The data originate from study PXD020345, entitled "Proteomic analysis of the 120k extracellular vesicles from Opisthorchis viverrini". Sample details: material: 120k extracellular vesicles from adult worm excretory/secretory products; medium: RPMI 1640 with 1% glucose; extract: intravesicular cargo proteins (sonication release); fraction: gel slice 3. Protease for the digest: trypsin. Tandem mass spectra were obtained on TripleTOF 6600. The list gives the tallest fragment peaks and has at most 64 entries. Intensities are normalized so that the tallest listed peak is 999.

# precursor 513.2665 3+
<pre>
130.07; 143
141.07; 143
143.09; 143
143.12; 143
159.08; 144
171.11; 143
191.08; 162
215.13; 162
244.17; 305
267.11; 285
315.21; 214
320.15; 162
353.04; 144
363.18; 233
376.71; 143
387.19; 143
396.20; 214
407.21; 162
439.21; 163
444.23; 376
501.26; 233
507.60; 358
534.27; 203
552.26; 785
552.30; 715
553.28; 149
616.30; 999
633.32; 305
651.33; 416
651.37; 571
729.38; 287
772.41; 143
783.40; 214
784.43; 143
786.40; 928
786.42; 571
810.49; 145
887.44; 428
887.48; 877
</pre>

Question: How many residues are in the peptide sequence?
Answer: 14 residues long.

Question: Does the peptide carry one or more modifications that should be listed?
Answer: No, none.

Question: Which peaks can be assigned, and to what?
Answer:
- y2 +PK, 244.17
- y3 +A, 315.21
- y4 +W, 501.26
- y5 +D, 616.30
- y6 +I, 729.38
- y7 +G, 786.42
- y8 +T, 887.48
- y8^2, 444.23
- b2 +EH, 267.11
- b4 +TA, 439.21
- b5 +L, 552.26
- b6 +V, 651.33
- b7^2 +T, 376.71
- b5-18, 534.27
- b6-18, 633.32
- b8-18^2, 396.20
- precursor-17^3, 507.60
- int(GI-28), 143.12
- int(GI), 171.11
- int(TGID), 387.19

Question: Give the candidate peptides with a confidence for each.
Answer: EHTALVTGIDWAPK
P(correct): 0.90